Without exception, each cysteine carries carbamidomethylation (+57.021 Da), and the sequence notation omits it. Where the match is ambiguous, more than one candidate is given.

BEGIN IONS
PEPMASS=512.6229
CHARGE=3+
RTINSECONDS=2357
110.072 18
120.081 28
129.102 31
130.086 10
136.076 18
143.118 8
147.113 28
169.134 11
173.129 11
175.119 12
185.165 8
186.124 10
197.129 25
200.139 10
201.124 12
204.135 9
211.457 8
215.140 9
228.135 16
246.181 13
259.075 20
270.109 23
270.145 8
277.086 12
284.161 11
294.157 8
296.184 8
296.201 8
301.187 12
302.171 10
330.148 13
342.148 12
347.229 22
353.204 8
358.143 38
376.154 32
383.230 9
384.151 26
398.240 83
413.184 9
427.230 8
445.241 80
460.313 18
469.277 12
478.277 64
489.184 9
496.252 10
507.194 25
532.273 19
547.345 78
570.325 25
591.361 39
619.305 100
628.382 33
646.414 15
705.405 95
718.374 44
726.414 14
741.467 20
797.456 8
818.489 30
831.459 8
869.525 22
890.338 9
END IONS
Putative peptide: HGVLALNLVSSPGSGK
Est. probability: 99%
Other possibilities: -
Modifications: none
Chemical formula: C67H114N20O21
Error: +0.1 ppm
Source protein: Hydrogenase maturation factor HypB (hypB, P31902)
Protein positions: 95-110
Neutral mass: 1534.847 Da
Order not fixed by the main ion series: H1-V3, L4-A5, P12-S14
Ion assignments: y7 = 619.305, b7 = 705.405, y5 = 445.241, b5 = 478.277, y8 = 718.374, b6 = 591.361, y1-H2O = 129.102, b8 = 818.489, y1 = 147.113, y6 = 532.273, imm H = 110.072, y1-NH3 = 130.086, y2-H2O = 186.124, y2 = 204.135, y5-H2O = 427.230, b6²⁺ = 296.184, y9 = 831.459, b3 = 294.157, b7²⁺ = 353.204

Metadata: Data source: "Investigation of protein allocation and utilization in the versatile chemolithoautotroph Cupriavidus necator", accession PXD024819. Sample species: Cupriavidus necator H16. The sample: strain: H16 (DSM 428); genome: GCA_000009285.2; material: whole cells; setting: chemostat steady state; medium: minimal medium, ammonium limitation (fructose carbon source); dilution rate: 0.25 per hour. Digestion was done with trypsin. Spectra were recorded on Q Exactive HF using HCD fragmentation.